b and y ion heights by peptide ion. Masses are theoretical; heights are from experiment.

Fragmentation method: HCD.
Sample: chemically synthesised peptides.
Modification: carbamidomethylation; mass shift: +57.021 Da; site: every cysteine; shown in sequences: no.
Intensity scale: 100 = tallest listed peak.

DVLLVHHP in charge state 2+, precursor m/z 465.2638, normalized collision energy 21
116.071 = 20 y1 / 215.103 = 65 b2 /
253.130 = 12 y2 / 301.674 = 4 y5 2+ /
328.187 = 54 b3 / 358.216 = 100 y6 2+ /
390.188 = 23 y3 / 407.750 = 9 y7 2+ /
441.271 = 24 b4 / 489.257 = 54 y4 /
540.339 = 6 b5 / 602.341 = 72 y5 /
677.398 = 5 b6 / 715.425 = 76 y6 /
814.457 = 18 b7

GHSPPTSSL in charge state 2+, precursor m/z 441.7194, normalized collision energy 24
132.102 = 69 y1 / 195.088 = 10 b2 /
219.134 = 100 y2 / 238.616 = 2 b5 2+ /
282.120 = 12 b3 / 289.140 = 10 b6 2+ /
306.166 = 19 y3 / 332.656 = 4 b7 2+ /
376.172 = 9 b8 2+ / 379.172 = 3 b4 /
407.214 = 2 y4 / 476.225 = 4 b5 /
504.266 = 4 y5 / 577.273 = 44 b6 /
601.319 = 4 y6 / 664.305 = 75 b7 /
688.351 = 2 y7 / 751.337 = 79 b8

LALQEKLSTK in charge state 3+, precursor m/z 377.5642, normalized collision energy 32
147.113 = 41 y1 / 185.128 = 64 b2 /
248.160 = 21 y2 / 288.689 = 4 y5 2+ /
298.213 = 2 b3 / 335.193 = 56 y3 /
353.211 = 5 y6 2+ / 417.240 = 22 y7 2+ /
448.277 = 45 y4 / 473.782 = 63 y8 2+ /
509.301 = 45 y9 2+ / 576.372 = 40 y5 /
683.409 = 7 b6 / 705.414 = 100 y6 /
833.473 = 82 y7 / 946.557 = 3 y8

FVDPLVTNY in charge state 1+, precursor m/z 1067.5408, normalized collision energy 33
182.081 = 3 y1 / 247.144 = 38 b2 /
296.124 = 21 y2 / 362.171 = 86 b3 /
397.172 = 16 y3 / 459.224 = 68 b4 /
496.240 = 8 y4 / 572.308 = 100 b5 /
609.324 = 2 y5 / 671.376 = 60 b6 /
706.377 = 35 y6 / 772.424 = 14 b7 /
886.467 = 3 b8